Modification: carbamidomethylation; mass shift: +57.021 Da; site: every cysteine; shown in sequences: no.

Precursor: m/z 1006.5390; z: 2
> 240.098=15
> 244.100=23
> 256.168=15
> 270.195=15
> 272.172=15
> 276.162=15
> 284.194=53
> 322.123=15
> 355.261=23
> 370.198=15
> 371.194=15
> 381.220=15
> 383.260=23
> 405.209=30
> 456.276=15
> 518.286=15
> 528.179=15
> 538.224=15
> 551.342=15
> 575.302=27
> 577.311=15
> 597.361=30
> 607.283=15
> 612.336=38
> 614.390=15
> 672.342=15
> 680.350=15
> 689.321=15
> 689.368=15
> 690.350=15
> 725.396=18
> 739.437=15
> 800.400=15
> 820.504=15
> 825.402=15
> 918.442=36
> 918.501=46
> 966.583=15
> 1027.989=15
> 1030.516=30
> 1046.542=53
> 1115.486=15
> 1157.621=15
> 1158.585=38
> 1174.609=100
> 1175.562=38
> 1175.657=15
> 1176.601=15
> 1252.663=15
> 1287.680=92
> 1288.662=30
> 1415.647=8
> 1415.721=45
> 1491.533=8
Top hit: IIGVVDQIQQTQNGLETR
Match confidence: confident, 99%
PTMs: none | Calculated mass: 2011.0698 Da | Mass error: -3.2 ppm | Intensity explained: 35%
Fragment matches:
256.168,int GVV
276.162,y(2)
284.194,b(3)
371.194,int GVVD
383.260,b(4)
405.209,y(3)
518.286,y(4)
597.361,b(6)
672.342,y(6)-17
689.368,y(6)
800.400,y(7)-17
820.504,b(8)-18
1046.542,y(9)
1287.680,y(11)
1415.721,y(12)

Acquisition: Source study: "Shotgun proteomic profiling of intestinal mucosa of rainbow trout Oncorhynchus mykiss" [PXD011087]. This sample is of Oncorhynchus mykiss origin. Sample details: material: posterior intestinal mucosa; treatment: mock exposure (sterile tryptic soya broth); time: 3 days post exposure; extract: FASP tryptic digest. The proteins were cleaved with trypsin. Acquisition was done on TripleTOF 5600.